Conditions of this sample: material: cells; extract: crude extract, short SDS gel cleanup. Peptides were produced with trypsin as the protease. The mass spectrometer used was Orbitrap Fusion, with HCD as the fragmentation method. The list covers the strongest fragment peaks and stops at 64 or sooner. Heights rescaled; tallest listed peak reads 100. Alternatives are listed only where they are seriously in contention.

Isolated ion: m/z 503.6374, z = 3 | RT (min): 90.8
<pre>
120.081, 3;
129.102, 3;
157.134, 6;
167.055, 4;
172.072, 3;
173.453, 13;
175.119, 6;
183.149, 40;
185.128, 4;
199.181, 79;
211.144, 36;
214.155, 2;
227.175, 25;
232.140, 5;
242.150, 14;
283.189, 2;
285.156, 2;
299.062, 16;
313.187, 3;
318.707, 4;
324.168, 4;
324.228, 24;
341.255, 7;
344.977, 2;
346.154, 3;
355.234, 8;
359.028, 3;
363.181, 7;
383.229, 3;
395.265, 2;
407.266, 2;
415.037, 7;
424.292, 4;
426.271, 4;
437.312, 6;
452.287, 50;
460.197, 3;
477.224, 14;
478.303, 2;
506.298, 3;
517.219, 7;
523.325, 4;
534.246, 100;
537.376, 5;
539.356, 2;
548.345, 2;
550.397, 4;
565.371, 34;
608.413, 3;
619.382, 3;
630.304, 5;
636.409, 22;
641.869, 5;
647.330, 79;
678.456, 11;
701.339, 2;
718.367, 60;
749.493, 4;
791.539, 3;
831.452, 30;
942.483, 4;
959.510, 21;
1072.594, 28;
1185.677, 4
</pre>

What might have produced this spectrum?
IIPILQIALGNMGR
Reliability: 0.99

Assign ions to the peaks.
157.134 int(IA-CO)
172.072 int(GN)
175.119 y1
183.149 int(IP-CO)
185.128 int(IA)
199.181 a2
211.144 int(IP)
214.155 int(LQ-CO)
227.175 b2
232.140 y2
242.150 int(LQ)
285.156 int(LGN)
313.187 int(QIA)
324.168 y6++
324.228 b3
346.154 y3-NH3
355.234 int(ILQ)
363.181 y3
426.271 int(LQIA)
437.312 b4
452.287 int(PILQ)
460.197 y4-NH3
477.224 y4
517.219 y5-NH3
534.246 y5
550.397 b5
565.371 int(PILQI)
630.304 y6-NH3
636.409 int(PILQIA)
641.869 y12++
647.330 y6
678.456 b6
701.339 y7-NH3
718.367 y7
791.539 b7
831.452 y8
942.483 y9-NH3
959.510 y9
1072.594 y10
1185.677 y11

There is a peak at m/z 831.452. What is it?
The peak at m/z 831.452 is the ion y8, which here means the last 8 residues (IALGNMGR), charge 1+.

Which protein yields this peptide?
Formate dehydrogenase, catalytic subunit alpha FdhA (fdhA3, A0AA86AQU3, Sulfurospirillum multivorans), residues 359 to 372.